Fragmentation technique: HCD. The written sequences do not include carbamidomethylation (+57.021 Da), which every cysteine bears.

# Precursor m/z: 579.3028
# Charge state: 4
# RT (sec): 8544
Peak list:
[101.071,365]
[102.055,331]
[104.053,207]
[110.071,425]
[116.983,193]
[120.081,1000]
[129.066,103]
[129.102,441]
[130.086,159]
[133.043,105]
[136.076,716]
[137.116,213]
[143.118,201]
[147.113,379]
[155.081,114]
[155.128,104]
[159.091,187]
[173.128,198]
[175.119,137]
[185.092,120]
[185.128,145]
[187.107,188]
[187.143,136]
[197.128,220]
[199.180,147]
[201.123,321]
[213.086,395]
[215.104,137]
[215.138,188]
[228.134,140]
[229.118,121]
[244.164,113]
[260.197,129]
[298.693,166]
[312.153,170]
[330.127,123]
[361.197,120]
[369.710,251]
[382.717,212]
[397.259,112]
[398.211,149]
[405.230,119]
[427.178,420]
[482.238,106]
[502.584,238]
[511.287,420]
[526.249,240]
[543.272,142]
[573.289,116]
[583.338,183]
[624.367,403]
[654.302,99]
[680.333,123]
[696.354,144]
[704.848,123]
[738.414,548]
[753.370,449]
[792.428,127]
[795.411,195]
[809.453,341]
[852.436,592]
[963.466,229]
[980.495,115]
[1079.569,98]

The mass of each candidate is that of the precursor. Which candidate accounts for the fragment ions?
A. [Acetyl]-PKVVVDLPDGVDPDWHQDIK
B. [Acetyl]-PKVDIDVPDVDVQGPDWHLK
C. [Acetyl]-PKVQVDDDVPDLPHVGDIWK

The answer is B. Tally of matched b and y ions: 2 for A, 14 for B and 1 for C.

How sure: 0.90
Peaks accounted for:
- 101.071: immonium Q
- 110.071: immonium H
- 129.102: y1-H2O
- 130.086: y1-NH3
- 147.113: y1
- 159.091: immonium W
- 175.119: b3-H2O++
- 260.197: y2
- 312.153: DVP internal
- 330.127: DVD internal
- 397.259: y3
- 398.211: y6++
- 405.230: b7++
- 482.238: y8-NH3++
- 502.584: y13+++
- 526.249: PDVDV internal
- 583.338: y4
- 704.848: y12++
- 753.370: y13++
- 795.411: y6
- 809.453: b7
- 852.436: y7
- 963.466: y8-NH3
- 980.495: y8
- 1079.569: y9